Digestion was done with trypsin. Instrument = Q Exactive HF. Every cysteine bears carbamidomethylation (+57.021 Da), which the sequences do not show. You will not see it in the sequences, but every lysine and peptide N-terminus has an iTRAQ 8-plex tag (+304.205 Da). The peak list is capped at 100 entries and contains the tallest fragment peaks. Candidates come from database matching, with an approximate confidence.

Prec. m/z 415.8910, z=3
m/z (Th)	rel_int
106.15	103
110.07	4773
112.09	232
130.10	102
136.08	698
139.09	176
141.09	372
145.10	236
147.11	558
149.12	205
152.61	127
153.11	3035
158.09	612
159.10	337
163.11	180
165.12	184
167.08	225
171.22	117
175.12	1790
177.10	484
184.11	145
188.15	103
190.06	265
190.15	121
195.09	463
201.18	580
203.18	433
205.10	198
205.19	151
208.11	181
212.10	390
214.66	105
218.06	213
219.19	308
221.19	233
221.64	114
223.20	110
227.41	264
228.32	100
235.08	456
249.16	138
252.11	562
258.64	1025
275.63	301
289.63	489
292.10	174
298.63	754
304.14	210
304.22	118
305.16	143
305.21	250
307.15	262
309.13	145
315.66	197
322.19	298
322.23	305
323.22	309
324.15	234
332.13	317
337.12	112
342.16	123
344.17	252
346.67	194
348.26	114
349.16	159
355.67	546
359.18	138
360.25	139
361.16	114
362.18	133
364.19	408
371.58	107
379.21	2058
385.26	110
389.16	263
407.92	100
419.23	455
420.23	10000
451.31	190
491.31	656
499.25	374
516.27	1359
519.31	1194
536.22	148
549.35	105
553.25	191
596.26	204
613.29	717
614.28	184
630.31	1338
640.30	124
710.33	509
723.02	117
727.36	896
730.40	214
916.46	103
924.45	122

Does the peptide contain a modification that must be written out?
The answer is no.

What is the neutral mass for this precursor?
1244.651 Da = 3 × (m/z − 1.00728).

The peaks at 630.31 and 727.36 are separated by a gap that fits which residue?
The observed gap, 97.05, agrees with the residue mass of proline (P), 97.05.

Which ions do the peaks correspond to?
- b1, 420.23
- imm. H, 110.07
- y3, 379.21
- y1, 175.12
- y4, 516.27
- y5, 630.31
- b2, 519.31
- y4++, 258.64
- y6, 727.36
- y5-NH3, 613.29
- a2, 491.31
- y1-NH3, 158.09
- NH internal, 252.11
- y6-NH3++, 355.67
- y6-NH3, 710.33
- GF-CO internal, 177.10
- y6++, 364.19
- PN internal, 212.10
- y4-NH3, 499.25
- y2, 322.19
- y5-NH3++, 307.15
- imm. R-NH3, 112.09
- b4, 730.40
- GF internal, 205.10
- y5++, 315.66
- PNHGF internal, 553.25
- PNH internal, 349.16
- PN-CO internal, 184.11
- NHG internal, 309.13
- y2-NH3, 305.16
- y3-NH3, 362.18
- HGF internal, 342.16

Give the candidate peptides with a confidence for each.
DVPNHGFR, probability 99%

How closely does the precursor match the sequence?
The computed m/z is 415.8929; the error is therefore -4.6 ppm.

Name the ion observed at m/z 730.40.
m/z 730.40 is labelled b4, which refers to the first 4 residues (DVPN), charge 1+.

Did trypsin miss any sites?
No missed cleavages.

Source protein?
Mbt domain containing 1 (MBTD1, A0A452G589), residues 486 to 493; number of other genes with the same peptide: 1.